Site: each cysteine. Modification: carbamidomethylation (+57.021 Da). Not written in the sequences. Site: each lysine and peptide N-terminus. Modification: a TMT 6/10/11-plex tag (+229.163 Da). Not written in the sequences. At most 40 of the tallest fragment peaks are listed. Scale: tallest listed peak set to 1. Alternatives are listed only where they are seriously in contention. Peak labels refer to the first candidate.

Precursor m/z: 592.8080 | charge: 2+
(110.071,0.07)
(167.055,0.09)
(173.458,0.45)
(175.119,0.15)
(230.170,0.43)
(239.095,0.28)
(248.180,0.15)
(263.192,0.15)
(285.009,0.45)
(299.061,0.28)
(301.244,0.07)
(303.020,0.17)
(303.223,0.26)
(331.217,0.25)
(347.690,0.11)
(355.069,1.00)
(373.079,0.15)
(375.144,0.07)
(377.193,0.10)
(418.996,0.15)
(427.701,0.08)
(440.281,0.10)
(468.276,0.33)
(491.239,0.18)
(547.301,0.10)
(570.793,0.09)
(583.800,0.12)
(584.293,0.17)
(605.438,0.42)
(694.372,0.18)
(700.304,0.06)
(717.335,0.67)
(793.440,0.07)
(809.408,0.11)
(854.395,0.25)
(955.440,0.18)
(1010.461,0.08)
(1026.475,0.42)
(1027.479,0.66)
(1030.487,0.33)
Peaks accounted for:
110.071 → H immonium
175.119 → y1
230.170 → intact tag
303.223 → a1
331.217 → b1
347.690 → b4²⁺
375.144 → y3-NH3
427.701 → y7²⁺
440.281 → a2
468.276 → b2
491.239 → y4
583.800 → precursor-H2O²⁺
584.293 → precursor-NH3²⁺
694.372 → b4
700.304 → y6-NH3
717.335 → y6
793.440 → b5
854.395 → y7
Assignment: THPEVCGR 98%
Modifications: only the fixed ones
Calculated mass: 1183.5971 Da
Mass error: +3.7 ppm
Matched intensity: 38%
Bond coverage: 5 of 7
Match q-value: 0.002
Protein: TRAF-type zinc finger domain-containing protein 1 (TRAFD1, O14545)
Location: 130-137
Protein's organism: Homo sapiens
Neutral mass: 1183.601 Da
Order taken from the database: P3-E4, C6-G7

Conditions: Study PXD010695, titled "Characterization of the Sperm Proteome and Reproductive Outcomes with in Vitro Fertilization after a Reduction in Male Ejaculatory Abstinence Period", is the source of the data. Biological source: Homo sapiens. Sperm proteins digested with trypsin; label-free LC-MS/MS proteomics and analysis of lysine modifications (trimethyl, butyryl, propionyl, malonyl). Protease: trypsin. Mass spectrometer Orbitrap Fusion, fragmentation HCD.